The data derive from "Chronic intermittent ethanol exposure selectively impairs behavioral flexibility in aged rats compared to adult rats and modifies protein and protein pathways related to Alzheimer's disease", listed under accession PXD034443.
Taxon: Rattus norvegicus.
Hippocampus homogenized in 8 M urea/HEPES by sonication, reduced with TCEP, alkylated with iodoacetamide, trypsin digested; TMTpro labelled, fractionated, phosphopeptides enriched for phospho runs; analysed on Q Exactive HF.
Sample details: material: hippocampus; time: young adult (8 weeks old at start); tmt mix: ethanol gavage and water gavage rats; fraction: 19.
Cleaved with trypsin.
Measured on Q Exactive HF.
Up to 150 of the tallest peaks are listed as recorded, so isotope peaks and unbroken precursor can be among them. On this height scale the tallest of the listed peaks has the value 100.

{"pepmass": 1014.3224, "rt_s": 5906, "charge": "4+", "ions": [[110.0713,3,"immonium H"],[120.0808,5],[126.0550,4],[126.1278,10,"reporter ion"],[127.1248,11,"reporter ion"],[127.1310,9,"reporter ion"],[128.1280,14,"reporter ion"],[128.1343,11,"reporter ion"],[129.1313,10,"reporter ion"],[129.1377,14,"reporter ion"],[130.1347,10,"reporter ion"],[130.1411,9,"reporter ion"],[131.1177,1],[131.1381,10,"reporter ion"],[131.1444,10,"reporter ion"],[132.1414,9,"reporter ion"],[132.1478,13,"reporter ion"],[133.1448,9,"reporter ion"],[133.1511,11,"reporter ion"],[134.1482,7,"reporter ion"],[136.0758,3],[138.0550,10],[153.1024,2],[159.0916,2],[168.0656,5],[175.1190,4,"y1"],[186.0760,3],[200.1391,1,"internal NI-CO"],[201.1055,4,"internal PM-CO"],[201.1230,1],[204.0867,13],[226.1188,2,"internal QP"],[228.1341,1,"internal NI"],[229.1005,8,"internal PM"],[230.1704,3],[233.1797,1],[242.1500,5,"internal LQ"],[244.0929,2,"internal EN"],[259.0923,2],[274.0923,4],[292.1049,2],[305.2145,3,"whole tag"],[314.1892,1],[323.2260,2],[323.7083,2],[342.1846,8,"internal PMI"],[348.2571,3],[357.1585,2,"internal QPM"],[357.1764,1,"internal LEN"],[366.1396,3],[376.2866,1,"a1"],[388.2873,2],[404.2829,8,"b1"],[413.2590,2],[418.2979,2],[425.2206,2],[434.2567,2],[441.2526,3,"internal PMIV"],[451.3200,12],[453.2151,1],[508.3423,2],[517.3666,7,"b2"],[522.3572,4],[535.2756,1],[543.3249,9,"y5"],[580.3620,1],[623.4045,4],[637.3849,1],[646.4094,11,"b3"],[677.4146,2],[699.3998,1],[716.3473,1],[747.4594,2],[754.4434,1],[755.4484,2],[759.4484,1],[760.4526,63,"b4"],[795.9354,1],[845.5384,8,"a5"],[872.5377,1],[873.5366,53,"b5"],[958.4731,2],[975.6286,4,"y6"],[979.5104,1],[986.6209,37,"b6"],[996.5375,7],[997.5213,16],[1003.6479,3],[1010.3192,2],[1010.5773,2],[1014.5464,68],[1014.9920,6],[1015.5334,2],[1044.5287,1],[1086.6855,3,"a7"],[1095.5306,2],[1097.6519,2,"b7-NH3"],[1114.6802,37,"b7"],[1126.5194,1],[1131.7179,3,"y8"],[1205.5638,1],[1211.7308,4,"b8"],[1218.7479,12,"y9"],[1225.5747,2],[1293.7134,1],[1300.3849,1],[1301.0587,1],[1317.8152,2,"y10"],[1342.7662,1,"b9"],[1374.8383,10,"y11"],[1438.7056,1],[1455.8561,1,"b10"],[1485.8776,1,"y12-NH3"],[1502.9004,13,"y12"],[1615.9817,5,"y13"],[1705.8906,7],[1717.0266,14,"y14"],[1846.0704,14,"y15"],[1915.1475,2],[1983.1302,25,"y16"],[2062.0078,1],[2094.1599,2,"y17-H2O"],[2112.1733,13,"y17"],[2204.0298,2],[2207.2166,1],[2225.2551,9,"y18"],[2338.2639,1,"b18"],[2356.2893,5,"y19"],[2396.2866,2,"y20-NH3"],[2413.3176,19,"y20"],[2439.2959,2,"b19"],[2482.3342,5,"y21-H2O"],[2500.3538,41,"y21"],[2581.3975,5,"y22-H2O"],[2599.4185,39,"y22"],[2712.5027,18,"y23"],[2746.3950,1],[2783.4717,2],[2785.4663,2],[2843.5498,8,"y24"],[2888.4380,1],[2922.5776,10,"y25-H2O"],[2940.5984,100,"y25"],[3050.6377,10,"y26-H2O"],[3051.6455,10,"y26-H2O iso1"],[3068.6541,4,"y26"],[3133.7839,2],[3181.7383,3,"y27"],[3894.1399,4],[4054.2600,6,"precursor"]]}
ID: (+304.21)-VLENILQPMIVSGMLEHETIQGVSGVK(+304.21)PTGLR
Match confidence: very high
PTMs: a TMTpro tag on the N-terminus and a TMTpro tag on K27
Formula: C167[13C]14H307N43[15N]4O52S2
Calculated mass: 4053.2616 Da
Error: -0.3 ppm
Bond coverage: 27 of 31
Precursor neutral mass: 4053.260 Da
Order not fixed by the main ion series: G25-V26, P28-L31